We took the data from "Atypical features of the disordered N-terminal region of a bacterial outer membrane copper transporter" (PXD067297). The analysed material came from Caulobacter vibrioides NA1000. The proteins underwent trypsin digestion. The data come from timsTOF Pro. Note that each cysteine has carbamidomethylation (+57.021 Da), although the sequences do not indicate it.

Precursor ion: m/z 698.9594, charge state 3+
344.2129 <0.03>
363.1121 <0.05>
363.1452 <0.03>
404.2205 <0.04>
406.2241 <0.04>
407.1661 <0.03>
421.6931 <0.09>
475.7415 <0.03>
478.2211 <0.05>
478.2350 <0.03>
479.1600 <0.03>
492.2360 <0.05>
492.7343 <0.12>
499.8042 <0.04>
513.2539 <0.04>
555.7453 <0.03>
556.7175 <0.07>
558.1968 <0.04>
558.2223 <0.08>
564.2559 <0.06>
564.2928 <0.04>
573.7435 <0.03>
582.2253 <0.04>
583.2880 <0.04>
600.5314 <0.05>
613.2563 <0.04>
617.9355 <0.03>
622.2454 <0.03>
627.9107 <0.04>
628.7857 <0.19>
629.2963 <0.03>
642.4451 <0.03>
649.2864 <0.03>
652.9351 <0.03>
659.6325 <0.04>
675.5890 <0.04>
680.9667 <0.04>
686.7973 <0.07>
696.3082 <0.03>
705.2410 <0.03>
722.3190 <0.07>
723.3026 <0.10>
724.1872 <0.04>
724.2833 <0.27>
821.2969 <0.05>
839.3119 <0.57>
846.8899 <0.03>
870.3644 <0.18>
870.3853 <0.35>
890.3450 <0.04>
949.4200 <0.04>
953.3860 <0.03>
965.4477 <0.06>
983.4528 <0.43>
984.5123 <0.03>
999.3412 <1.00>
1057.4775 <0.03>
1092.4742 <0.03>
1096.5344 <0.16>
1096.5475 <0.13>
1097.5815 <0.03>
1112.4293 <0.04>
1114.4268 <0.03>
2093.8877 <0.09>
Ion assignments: {"404.2205": "y4", "564.2559": "y5 +C", "724.2833": "y6 +C", "839.3119": "y7 +D", "999.3412": "y8 +C", "1112.4293": "y9 +I", "556.7175": "y9^2", "613.2563": "y10^2 +L", "686.7973": "y11^2 +F", "722.3190": "y12^2 +A", "723.3026": "b8", "870.3644": "b9 +F", "983.4528": "b10 +L", "492.2360": "b10^2", "1096.5475": "b11 +I", "628.7857": "b12^2 +C", "821.2969": "y7-18", "965.4477": "b10-18"}
Peptide matches: {"EADGHAAAFLICDCCGATR": 0.99}
Elemental formula: C84H131N27O30S3
Mass error: -7.3 ppm
Explained intensity: 60%
Bonds covered: 9 of 18
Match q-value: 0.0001
Taxon: Caulobacter vibrioides
Neutral mass: 2093.856 Da